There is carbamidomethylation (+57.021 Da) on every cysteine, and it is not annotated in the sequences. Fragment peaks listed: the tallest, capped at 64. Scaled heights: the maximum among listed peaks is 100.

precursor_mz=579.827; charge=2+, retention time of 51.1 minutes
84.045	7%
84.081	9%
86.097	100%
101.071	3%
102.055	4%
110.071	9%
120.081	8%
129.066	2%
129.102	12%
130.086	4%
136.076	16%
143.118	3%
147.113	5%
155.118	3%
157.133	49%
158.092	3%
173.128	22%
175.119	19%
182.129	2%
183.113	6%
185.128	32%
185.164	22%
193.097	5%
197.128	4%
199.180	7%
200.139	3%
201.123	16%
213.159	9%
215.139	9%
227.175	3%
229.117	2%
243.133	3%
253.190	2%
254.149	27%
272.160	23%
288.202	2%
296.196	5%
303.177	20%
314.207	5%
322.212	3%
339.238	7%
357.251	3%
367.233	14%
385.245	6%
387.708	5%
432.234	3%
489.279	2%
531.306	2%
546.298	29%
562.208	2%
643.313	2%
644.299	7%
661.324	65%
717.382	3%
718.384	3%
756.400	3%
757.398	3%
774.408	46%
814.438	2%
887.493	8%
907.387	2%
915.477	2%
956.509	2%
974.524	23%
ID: ALSLLDGNSLR
Confidence in the match: confident
Not ruled out: none close
Intensity explained: 73% | Cleavages seen: 8 of 10 | Measured neutral mass: 1157.639 Da
Interpreted peaks:
imm(L/I)	86.097
a2	157.133
y1-NH3	158.092
internal LS-CO	173.128
y1	175.119
internal LS-H2O	183.113
b2	185.128
internal LL-CO	199.180
internal LS	201.123
internal LL	227.175
internal LD	229.117
b3-H2O	254.149
b3	272.160
y2	288.202
internal LSL-H2O	296.196
internal LSL	314.207
a4	357.251
b4-H2O	367.233
b4	385.245
y7²⁺	387.708
y4	489.279
y5	546.298
y6-H2O	643.313
y6-NH3	644.299
y6	661.324
y7-H2O	756.400
y7	774.408
y8	887.493
y9-H2O	956.509
y9	974.524

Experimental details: Sample origin: Moorella thermoacetica ATCC 39073. Experimental condition: strain: ATCC 39073; material: spores; treatment: sporulation at 55 °C; medium: meat liver agar; extract: total spore protein extract. Enzyme: trypsin. MS instrument: Exactive Plus | fragmentation: HCD.